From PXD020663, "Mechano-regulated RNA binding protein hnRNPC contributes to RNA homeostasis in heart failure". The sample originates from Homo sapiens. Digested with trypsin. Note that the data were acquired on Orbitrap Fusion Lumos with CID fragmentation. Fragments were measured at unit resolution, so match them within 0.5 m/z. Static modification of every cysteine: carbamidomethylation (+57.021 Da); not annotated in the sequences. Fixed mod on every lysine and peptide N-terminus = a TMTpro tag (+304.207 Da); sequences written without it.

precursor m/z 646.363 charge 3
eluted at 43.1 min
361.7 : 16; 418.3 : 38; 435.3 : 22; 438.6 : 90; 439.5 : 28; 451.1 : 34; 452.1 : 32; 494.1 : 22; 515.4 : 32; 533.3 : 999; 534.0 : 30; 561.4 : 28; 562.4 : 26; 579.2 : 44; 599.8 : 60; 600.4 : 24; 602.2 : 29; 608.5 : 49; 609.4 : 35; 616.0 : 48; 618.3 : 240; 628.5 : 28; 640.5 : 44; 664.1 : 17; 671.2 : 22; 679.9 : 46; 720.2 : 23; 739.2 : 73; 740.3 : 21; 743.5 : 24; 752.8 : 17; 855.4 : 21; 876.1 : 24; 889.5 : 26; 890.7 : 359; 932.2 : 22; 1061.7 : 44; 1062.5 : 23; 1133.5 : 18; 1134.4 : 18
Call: LSSQLVEHCQK [near certain]
Mods: only the fixed ones | Molecular formula: C71[13C]14H143N19[15N]4O25S | Calculated mass: 1936.0697 Da | Matched intensity: 15% | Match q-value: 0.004 | Protein match: Dystrophin (DMD, P11532) | Location: 1032-1042 | Organism: Homo sapiens | Neutral mass: 1936.067 Da
Annotated peaks: {"418.3": "b(1)", "438.6": "y(4)^2+", "451.1": "y(1)", "579.2": "y(2)", "599.8": "b(8)^2+", "679.9": "b(9)^2+", "720.2": "b(4)", "739.2": "y(3)", "740.3": "y(3) M+1"}